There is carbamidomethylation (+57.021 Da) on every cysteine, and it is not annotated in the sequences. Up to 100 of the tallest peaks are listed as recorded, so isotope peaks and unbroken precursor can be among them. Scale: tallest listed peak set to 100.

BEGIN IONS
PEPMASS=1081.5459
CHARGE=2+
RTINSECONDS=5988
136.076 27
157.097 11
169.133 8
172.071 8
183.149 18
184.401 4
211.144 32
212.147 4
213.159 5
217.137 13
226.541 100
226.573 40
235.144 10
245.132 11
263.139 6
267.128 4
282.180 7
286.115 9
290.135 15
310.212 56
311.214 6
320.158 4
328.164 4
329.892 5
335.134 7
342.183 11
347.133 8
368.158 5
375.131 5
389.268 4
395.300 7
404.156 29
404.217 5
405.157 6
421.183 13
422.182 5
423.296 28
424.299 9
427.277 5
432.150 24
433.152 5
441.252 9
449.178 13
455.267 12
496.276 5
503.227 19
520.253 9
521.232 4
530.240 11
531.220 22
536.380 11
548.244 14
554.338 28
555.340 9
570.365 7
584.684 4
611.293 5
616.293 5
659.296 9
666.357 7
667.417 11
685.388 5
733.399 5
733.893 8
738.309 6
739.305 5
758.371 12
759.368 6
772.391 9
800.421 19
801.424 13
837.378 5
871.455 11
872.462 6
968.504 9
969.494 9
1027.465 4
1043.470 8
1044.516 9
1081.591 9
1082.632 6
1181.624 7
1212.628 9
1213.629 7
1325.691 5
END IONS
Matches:
1) IMPIVIFDDPALVGGNGYVGD	0.90
Modifications: none
Elemental formula: C99H152N22O30S
Precursor mass error: +0.3 ppm
Bonds covered: 9 of 20
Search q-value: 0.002
Protein's organism: Fervidobacterium islandicum
Neutral mass: 2161.077 Da
Specificity: one end was not made by the enzyme
Order not shown by the fragments: I1-M2, F7-A11, G14-Y18, V19-D21
What each peak is:
| m/z | ion |
|---|---|
| 290.14 | y3 |
| 738.31 | y8 |
| 837.38 | y9 |
| 245.13 | b2 |
| 342.18 | b3 |
| 455.27 | b4 |
| 554.34 | b5 |
| 667.42 | b6 |
| 1212.63 | b11 |
| 217.14 | a2 |
| 136.08 | imm(Y) |
| 555.34 | b5 isotope |
| 1213.63 | b11 isotope |

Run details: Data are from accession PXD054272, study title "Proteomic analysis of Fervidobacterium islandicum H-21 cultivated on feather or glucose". Biological source: Fervidobacterium islandicum. The study asks which enzymes the thermophilic anaerobe Fervidobacterium islandicum H-21 uses to degrade feather keratin. Cells were grown with chicken feather or glucose as sole carbon source, and the cellular proteome and exoproteome were compared by label-free shotgun proteomics. Sample conditions: strain: H-21; genome: CP126499. The protease here was trypsin. Recorded on Orbitrap Exploris 480.